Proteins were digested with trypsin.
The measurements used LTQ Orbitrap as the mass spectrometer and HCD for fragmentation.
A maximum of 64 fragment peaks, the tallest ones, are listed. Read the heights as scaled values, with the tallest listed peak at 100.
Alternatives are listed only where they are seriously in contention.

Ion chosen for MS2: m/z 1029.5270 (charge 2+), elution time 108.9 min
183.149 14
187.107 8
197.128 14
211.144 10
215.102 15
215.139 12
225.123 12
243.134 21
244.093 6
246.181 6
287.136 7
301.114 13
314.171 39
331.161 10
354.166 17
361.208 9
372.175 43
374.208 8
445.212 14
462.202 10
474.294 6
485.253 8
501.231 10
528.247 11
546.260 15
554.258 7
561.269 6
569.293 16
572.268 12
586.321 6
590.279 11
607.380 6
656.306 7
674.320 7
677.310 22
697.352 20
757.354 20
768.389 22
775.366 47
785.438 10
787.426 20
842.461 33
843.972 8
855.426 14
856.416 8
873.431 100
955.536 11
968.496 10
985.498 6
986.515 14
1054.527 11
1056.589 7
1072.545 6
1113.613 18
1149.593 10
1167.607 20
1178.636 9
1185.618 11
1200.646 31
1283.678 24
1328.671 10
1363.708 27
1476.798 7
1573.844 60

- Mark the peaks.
  590.279 y6 | 677.310 y7 +S | 873.431 y9 +PV | 986.515 y10 +L | 1283.678 y13 +PLS | 215.102 b2 +DV | 314.171 b3 +V | 445.212 b4 +M | 546.260 b5 +T | 674.320 b6 +Q | 775.366 b7 +T | 985.498 b9 +PL | 1185.618 b11 +SL | 287.136 y3-H2O | 572.268 y6-H2O | 855.426 y9-H2O | 968.496 y10-H2O | 528.247 b5-H2O | 656.306 b6-H2O | 757.354 b7-H2O | 1054.527 b10-H2O | 1167.607 b11-H2O | 187.107 a2 | 183.149 internal PL-CO | 197.128 internal PV | 211.144 internal PL | 244.093 internal DQ | 301.114 internal GDQ | 331.161 internal TQT | 462.202 internal MTQT | 569.293 internal PVSLGD | 607.380 internal PLSLPV

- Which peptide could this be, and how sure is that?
  #1 DVVMTQTPLSLPVSLGDQAS	99%

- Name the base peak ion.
  m/z 873.431 is labelled y9, which refers to the last 9 residues (PVSLGDQAS), charge 1+.

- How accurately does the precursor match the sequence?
  Computed m/z 1029.5248, giving +2.1 ppm error.

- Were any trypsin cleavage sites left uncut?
  No missed sites.